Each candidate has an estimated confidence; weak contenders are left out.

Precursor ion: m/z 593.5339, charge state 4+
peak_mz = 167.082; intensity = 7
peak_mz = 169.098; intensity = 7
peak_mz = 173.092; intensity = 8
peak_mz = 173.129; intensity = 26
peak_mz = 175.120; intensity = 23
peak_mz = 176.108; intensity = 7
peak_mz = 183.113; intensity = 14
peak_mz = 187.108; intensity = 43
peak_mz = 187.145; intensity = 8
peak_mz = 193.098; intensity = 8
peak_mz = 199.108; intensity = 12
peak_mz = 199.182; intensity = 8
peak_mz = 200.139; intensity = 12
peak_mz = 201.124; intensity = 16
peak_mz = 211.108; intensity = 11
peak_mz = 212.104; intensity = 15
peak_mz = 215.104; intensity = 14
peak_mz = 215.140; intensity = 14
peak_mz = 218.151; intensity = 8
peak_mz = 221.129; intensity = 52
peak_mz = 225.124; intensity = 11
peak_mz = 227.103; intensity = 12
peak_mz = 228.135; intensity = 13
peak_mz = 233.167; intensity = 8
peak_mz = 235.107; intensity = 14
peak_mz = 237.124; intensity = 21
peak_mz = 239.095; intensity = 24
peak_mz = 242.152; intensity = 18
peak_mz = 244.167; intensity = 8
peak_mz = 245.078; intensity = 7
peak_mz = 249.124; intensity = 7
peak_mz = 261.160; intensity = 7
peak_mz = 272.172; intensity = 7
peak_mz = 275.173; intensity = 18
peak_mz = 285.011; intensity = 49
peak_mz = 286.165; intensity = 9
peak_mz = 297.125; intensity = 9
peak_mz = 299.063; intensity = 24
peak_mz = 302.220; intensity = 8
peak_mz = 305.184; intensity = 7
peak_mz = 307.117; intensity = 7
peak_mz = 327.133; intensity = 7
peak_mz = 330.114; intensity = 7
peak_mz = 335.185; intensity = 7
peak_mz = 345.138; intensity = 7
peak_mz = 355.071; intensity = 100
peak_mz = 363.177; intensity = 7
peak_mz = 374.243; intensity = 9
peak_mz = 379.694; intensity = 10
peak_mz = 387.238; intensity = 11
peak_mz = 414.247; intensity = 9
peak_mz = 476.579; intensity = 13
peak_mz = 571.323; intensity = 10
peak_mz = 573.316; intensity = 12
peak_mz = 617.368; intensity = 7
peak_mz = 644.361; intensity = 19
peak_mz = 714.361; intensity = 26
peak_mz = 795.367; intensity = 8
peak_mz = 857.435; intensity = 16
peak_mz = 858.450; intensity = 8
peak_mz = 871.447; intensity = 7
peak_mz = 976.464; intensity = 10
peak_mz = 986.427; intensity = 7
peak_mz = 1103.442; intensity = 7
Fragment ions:
ion	m/z
y2	218.151
y3	275.173
y4	374.243
y7	617.368
y9	857.435
y14++	714.361
y14+++	476.579
b2	242.152
y2-H2O	200.139
y2-NH3	201.124
b2-NH3	225.124
Sequence: LQGTADEDNPECLKCHATAVGAK, fairly confident
Modified residues: none | Molecular formula: C97H159N29O36S2 | Theoretical neutral mass: 2370.0944 Da | Error: +5.1 ppm | Share of listed intensity explained: 17% | Protein: Hypothetical (Triheme) protein (KsCSTR_28140, Q1Q0T9) | Species: Kuenenia stuttgartiensis | Measured neutral mass: 2370.106 Da

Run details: The study's record names Candidatus Kuenenia stuttgartensis and Candidatus Brocadia sapporoensis. Protein digestion was performed with trypsin. Tandem mass spectra were obtained on Q Exactive by means of HCD fragmentation.